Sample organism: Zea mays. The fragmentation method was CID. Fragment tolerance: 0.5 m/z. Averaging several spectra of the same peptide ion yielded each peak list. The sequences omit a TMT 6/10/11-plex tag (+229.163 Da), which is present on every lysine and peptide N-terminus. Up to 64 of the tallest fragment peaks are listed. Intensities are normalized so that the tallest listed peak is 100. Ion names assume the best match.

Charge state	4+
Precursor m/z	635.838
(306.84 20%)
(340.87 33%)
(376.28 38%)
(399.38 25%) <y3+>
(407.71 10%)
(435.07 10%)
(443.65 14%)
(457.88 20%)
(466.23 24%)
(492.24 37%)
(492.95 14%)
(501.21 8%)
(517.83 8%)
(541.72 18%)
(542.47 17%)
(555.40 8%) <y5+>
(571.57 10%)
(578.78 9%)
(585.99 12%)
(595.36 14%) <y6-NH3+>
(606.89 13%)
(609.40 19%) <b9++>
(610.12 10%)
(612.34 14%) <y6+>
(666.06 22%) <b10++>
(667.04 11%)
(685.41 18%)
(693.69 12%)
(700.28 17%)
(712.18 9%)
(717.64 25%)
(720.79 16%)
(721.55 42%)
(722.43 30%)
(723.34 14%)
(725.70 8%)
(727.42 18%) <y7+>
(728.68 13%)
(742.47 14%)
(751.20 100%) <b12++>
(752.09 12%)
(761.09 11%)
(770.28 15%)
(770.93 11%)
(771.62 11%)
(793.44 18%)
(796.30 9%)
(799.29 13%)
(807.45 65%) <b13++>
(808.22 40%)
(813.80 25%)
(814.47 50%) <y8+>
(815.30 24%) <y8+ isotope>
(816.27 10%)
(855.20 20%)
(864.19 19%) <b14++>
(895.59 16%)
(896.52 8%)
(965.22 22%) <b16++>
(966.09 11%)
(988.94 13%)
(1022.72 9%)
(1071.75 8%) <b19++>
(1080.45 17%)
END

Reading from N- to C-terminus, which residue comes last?
R (arginine).

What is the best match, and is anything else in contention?
ESFESGTLHLIGLLSDGGVHSR
Assignment confidence: confident
Lower-ranked matches: nothing close

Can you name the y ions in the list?
y3, y5, y6, y7 and y8.

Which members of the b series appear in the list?
b9, b10, b12, b13, b14, b16 and b19.